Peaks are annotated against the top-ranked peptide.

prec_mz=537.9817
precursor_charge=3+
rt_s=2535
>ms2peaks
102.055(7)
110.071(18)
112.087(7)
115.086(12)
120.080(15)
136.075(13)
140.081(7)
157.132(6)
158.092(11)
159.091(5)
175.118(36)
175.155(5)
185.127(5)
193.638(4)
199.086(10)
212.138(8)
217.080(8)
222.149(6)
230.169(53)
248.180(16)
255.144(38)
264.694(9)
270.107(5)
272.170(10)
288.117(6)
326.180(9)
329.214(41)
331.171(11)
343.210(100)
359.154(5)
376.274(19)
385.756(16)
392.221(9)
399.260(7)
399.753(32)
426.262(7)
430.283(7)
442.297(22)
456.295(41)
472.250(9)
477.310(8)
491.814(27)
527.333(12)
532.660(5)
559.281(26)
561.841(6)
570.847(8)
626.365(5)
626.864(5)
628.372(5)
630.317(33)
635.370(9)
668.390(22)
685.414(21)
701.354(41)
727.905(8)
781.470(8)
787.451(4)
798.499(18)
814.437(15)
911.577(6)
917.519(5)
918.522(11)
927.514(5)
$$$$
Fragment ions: Imm-E = 102.055; Imm-R-NH3 = 112.087; internal-LA-CO = 157.132; y(1)-NH3 = 158.092; y(1) = 175.118; internal-LA = 185.127; b(1)²⁺ = 193.638; internal-SE = 217.080; b(2)²⁺ = 222.149; intact tag = 230.169; y(2)-NH3 = 255.144; internal-ASE-H2O = 270.107; y(2) = 272.170; internal-ASE = 288.117; y(3)-NH3 = 326.180; y(3) = 343.210; internal-AASE = 359.154; b(5)²⁺ = 399.753; b(2)-NH3 = 426.262; b(6)²⁺ = 456.295; y(4) = 472.250; b(7)²⁺ = 491.814; b(8)²⁺ = 527.333; y(5) = 559.281; b(9)-H2O²⁺ = 561.841; b(9)²⁺ = 570.847; b(10)-H2O²⁺ = 626.365; b(10)-H2O²⁺ M+1 = 626.864; y(6) = 630.317; b(10)²⁺ = 635.370; b(4)-NH3 = 668.390; b(4) = 685.414; y(7) = 701.354; b(5)-NH3 = 781.470; b(5) = 798.499; y(8) = 814.437; b(6) = 911.577; y(9) = 927.514
Peptide: [TMT6plex]-RGLELLAASEAPR
Estimated confidence: very strong
Modifications: a TMT 6/10/11-plex tag on the N-terminus; Formula: C67[13C]4H123N20[15N]O21; Explained intensity: 70%; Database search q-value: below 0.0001; From protein: Active regulator of SIRT1 (Rps19bp1, Q8C6B9); Location: 8-20; Species: Mus musculus; Order taken from the database: L3-E4

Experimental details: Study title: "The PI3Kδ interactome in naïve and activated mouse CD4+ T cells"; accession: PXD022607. Organism(s): Mus musculus. Conditions of this sample: material: CD4+ T cell blasts; extract: streptavidin affinity purification; mixed: p110δ-AviTag vs control pull-down, unstimulated vs TCR-stimulated. The proteins were cleaved with trypsin. MS/MS on Q Exactive Plus, fragmentation by HCD.